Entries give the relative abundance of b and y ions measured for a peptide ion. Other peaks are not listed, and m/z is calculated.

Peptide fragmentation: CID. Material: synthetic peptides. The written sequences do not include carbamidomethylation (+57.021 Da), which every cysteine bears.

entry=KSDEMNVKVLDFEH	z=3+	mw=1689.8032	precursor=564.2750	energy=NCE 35
# ProductMz,Abundance,Ion
285.119,2.00,y2
331.161,2.00,b3
380.187,3.00,y6^2+
402.681,1.00,b7^2+
432.188,18.01,y3
444.235,7.00,y7^2+
460.204,3.00,b4
466.729,1.00,b8^2+
493.769,6.00,y8^2+
516.263,14.00,b9^2+
547.215,22.00,y4
550.790,8.00,y9^2+
572.805,2.00,b10^2+
591.244,5.00,b5
616.311,13.00,y10^2+
630.319,13.00,b11^2+
660.299,24.00,y5
680.832,13.00,y11^2+
703.853,8.00,b12^2+
705.287,5.00,b6
738.345,34.01,y12^2+
759.367,37.01,y6
768.374,18.01,b13^2+
781.861,100.00,y13^2+
804.356,18.99,b7
887.462,7.00,y7
932.451,5.00,b8
986.531,1.00,y8
END

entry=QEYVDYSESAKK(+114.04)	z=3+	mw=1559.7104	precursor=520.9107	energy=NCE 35
# ProductMz,Abundance,Ion
195.129,2.00,y2^2+
230.648,1.00,y3^2+
258.108,4.00,b2
261.156,3.00,y1
274.164,12.00,y4^2+
338.685,7.00,y5^2+
382.201,36.01,y6^2+
389.251,25.00,y2
421.172,3.00,b3
460.288,42.99,y3
463.733,58.01,y7^2+
547.320,100.00,y4
570.780,32.01,y9^2+
635.267,20.00,b5
652.312,35.01,y10^2+
676.362,43.99,y5
716.833,4.00,y11^2+
763.394,34.01,y6
798.330,24.00,b6
885.362,5.00,b7
926.458,2.00,y7
1014.405,4.00,b8
1041.485,1.00,y8
END

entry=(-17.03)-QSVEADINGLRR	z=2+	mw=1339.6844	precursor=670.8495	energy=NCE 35
# ProductMz,Abundance,Ion
298.140,4.00,b3
364.730,100.00,y6^2+
422.243,4.00,y7^2+
427.182,8.00,b4
444.304,1.00,y3
457.762,36.01,y8^2+
498.219,3.00,b5
501.326,4.00,y4
522.283,2.00,y9^2+
571.817,6.00,y10^2+
613.246,6.00,b6
615.369,3.00,y5
728.453,2.00,y6
843.480,1.00,y7
897.395,11.00,b9
1166.580,10.00,b11
END

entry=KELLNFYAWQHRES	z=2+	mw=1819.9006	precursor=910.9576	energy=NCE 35
# ProductMz,Abundance,Ion
258.145,1.12,b2
371.229,6.74,b3
391.194,17.98,y3
484.313,10.11,b4
528.253,56.20,y4
598.356,2.25,b5
647.335,3.37,b10^2+
656.311,43.82,y5
669.305,6.74,y10^2+
725.847,10.11,y11^2+
745.424,14.61,b6
782.389,56.20,y12^2+
793.915,59.57,b12^2+
842.390,84.28,y6
846.910,61.82,y13^2+
858.436,88.77,b13^2+
913.427,6.74,y7
979.525,24.72,b8
1076.491,100.00,y8
1165.604,22.47,b9
1223.559,58.45,y9
1293.663,32.59,b10
1337.602,55.08,y10
1430.722,15.73,b11
1450.686,19.10,y11
1563.770,8.99,y12
1692.813,2.25,y13
END

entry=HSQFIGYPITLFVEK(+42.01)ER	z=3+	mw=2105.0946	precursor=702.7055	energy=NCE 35
# ProductMz,Abundance,Ion
304.162,23.00,y2
417.201,6.00,b7^2+
425.227,12.00,y6^2+
465.727,13.00,b8^2+
474.267,62.99,y3
481.769,9.00,y7^2+
500.225,3.00,b4
522.269,11.00,b9^2+
532.293,14.00,y8^2+
572.793,32.01,b10^2+
588.835,5.00,y9^2+
603.310,89.01,y4
613.309,10.00,b5
629.335,30.00,b11^2+
637.361,35.01,y10^2+
670.331,14.00,b6
718.893,2.00,y11^2+
747.404,3.00,y12^2+
752.403,81.98,b13^2+
803.946,3.00,y13^2+
816.925,50.00,b14^2+
833.394,60.99,b7
849.446,100.00,y6
877.480,2.00,y14^2+
901.977,64.01,b15^2+
930.447,3.00,b8
962.531,16.00,y7
966.499,56.01,b16^2+
1043.531,18.01,b9
1063.578,20.00,y8
1144.579,7.00,b10
1176.662,4.00,y9
1257.663,10.00,b11
1273.715,8.00,y10
1404.731,1.00,b12
1503.799,2.00,b13
END

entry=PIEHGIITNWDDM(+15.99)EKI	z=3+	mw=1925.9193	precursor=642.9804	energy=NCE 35
# ProductMz,Abundance,Ion
211.144,4.21,b2
239.126,2.11,b4^2+
260.197,6.32,y2
267.637,2.11,b5^2+
268.641,2.11,y4^2+
324.179,14.73,b6^2+
326.155,3.16,y5^2+
340.187,4.21,b3
380.721,24.21,b7^2+
383.668,4.21,y6^2+
389.239,4.21,y3
431.245,14.73,b8^2+
477.246,36.84,b4
488.267,30.52,b9^2+
534.267,36.84,b5
536.275,12.63,y4
581.306,60.01,b10^2+
584.253,46.31,y9^2+
647.351,20.00,b6
651.302,20.00,y5
696.333,11.58,b12^2+
697.337,5.26,y11^2+
725.848,4.21,y12^2+
760.435,47.36,b7
766.329,98.93,y6
769.851,7.37,b13^2+
794.377,8.42,y13^2+
834.372,82.13,b14^2+
858.898,6.32,y14^2+
861.483,14.73,b8
898.420,100.00,b15^2+
915.441,5.26,y15^2+
952.408,54.74,y7
975.526,39.99,b9
1066.451,24.21,y8
1167.499,13.68,y9
1276.632,2.11,b11
1280.583,4.21,y10
END

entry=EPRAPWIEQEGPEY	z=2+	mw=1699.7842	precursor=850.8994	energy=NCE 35
# ProductMz,Abundance,Ion
383.204,5.88,b3
408.177,82.37,y3
454.241,8.83,b4
465.198,97.07,y4
551.294,2.94,b5
594.241,55.86,y5
647.315,11.77,b11^2+
695.841,5.88,b12^2+
722.299,100.00,y6
737.373,35.30,b6
760.362,76.46,b13^2+
786.378,29.42,y13^2+
964.426,73.54,y8
979.500,41.19,b8
1107.558,32.35,b9
1150.505,5.88,y9
1236.601,50.00,b10
1247.558,67.63,y10
1293.622,29.42,b11
1318.595,11.77,y11
END